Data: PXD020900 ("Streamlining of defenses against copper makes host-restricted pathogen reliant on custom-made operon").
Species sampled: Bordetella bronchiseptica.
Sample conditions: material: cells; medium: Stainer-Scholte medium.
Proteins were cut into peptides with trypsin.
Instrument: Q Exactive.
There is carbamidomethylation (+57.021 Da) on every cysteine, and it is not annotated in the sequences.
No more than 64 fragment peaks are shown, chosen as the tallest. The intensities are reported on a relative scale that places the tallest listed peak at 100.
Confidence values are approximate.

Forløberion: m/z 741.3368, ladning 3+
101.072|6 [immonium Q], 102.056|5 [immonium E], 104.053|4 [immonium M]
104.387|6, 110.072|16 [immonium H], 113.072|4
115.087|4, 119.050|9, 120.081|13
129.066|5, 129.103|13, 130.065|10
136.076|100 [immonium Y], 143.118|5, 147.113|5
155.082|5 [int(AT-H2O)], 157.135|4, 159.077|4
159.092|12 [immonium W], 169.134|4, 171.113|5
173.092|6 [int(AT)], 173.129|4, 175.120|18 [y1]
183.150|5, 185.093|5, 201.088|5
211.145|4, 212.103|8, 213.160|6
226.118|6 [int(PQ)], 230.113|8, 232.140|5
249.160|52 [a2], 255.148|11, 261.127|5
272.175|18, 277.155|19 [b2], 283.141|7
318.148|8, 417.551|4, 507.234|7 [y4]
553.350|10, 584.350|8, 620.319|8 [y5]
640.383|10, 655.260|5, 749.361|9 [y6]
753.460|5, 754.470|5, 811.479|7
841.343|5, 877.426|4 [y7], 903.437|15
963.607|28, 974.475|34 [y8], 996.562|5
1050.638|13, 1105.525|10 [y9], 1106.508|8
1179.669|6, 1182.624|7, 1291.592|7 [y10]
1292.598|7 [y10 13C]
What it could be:
1) YLATCANHWMPQEINMSR 99%
PTMs: only the fixed ones
Theoretical neutral mass: 2220.9867 Da
Matched intensity: 50%
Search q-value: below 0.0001
Source protein: Ribonucleoside-diphosphate reductase subunit beta (L490_4200, A0ABR4RJ56)
Position in protein: 92-109
Likely also present: AGTAESPLLSPALPR, charge 2, m/z 740.41; its peaks: b2 129.066, b3 230.113, y5 553.350, y6 640.383, y7 753.460, y9 963.607, y10 1050.638, y11 1179.669